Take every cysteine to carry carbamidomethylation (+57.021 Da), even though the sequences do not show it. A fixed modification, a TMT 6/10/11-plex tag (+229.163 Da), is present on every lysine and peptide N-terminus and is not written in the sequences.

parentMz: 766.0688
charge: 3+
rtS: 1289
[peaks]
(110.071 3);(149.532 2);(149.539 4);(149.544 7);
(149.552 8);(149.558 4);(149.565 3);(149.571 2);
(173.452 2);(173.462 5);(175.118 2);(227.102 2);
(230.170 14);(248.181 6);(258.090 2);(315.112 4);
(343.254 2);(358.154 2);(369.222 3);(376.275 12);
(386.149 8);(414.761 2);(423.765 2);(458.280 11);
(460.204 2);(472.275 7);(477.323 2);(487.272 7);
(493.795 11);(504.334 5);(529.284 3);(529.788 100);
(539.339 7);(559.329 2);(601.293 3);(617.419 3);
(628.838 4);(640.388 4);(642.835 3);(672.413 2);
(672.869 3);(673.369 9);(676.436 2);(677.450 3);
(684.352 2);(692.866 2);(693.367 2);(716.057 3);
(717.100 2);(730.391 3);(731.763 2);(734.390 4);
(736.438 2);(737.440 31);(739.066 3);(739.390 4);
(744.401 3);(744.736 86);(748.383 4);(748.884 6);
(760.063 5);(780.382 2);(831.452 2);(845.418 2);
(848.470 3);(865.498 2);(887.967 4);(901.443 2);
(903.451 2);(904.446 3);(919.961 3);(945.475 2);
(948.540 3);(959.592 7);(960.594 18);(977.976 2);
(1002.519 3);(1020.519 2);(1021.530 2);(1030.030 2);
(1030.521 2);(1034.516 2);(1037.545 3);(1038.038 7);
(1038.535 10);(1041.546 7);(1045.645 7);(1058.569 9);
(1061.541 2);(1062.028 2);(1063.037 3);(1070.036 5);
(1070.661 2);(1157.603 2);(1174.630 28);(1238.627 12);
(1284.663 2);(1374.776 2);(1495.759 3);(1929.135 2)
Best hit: LDTLRDDPEM[+15.9949]QPTYK
Confidence: confident
Other possibilities: none found
Error: +1.0 ppm | Intensity explained: 58% | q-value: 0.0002 | Taxon: Homo sapiens | Precursor neutral mass: 2295.185 Da
Explained peaks: b7++ at 529.788; precursor-CH4SO+++ at 744.736; y4+ at 737.440; y8-CH4SO+ at 1174.630; whole tag at 230.170; y1+ at 376.275; y8+ at 1238.627; b2+ at 458.280; b7+ at 1058.569; b7-NH3+ at 1041.546; b6++ at 472.275; y2+ at 539.339; precursor-H2O+++ at 760.063; y3+ at 640.388; y13-CH4SO++ at 887.967; b9++ at 642.835; y4++ at 369.222; y5-NH3+ at 848.470; y6-CH4SO+ at 948.540; y13++ at 919.961; b11-CH4SO+ at 1495.759; b11++ at 780.382; b1+ at 343.254; b9+ at 1284.663; b4+ at 672.413; b3+ at 559.329; b5++ at 414.761; y5+ at 865.498

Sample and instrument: Sampled organism(s): Homo sapiens. Sample conditions: material: sperm from semen; clinical group: normal. Proteins were digested with trypsin. Instrument and fragmentation method: Orbitrap Fusion, HCD.